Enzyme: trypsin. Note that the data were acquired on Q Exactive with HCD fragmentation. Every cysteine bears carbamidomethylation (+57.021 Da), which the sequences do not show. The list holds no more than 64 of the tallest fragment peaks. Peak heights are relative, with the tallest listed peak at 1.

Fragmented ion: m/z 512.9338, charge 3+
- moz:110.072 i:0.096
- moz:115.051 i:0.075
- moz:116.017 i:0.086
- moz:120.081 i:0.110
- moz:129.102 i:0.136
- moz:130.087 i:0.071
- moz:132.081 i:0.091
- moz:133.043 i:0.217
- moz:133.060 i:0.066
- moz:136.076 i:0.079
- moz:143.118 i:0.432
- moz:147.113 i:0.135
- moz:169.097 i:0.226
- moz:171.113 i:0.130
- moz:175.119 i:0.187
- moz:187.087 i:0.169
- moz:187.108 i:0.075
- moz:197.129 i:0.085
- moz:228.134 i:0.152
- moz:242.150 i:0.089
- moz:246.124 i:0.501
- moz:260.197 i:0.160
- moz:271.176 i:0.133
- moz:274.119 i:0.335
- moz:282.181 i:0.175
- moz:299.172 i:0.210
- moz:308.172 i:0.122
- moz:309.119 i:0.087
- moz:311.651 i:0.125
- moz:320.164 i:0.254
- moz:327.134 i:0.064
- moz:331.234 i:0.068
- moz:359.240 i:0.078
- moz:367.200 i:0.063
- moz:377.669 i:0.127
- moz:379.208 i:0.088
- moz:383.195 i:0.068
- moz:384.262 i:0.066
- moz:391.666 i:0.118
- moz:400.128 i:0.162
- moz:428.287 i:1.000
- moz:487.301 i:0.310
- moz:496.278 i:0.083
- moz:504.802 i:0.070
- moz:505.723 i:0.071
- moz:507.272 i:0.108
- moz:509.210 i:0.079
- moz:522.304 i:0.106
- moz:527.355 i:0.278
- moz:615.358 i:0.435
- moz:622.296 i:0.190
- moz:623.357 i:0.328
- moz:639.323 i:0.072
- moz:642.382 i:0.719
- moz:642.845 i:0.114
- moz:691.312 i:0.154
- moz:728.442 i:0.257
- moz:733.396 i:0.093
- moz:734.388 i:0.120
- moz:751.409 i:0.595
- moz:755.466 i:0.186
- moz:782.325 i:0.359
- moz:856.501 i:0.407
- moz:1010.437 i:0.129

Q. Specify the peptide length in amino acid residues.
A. It has 14 residues.

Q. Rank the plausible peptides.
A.
* LGHAQDCLDVPALK: 99%

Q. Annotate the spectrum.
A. 147.113 (y1+), 260.197 (y2+), 331.234 (y3+), 428.287 (y4+), 527.355 (y5+), 642.382 (y6+), 755.466 (y7+), 171.113 (b2+), 308.172 (b3+), 379.208 (b4+), 507.272 (b5+), 622.296 (b6+), 311.651 (b6++), 782.325 (b7+), 391.666 (b7++), 1010.437 (b9+), 505.723 (b9++), 129.102 (y1-H2O+), 130.087 (y1-NH3+), 143.118 (a2+), 282.181 (internal PAL), 383.195 (internal DVPA), 110.072 (imm. H), 133.043 (imm. C(cam))

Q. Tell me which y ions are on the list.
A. y1, y2, y3, y4, y5, y6 and y7.

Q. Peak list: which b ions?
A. b2, b3, b4, b5, b6, b7 and b9.

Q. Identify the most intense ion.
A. The annotation at m/z 428.287 is y4+, which stands for the last 4 residues (PALK), charge 1+.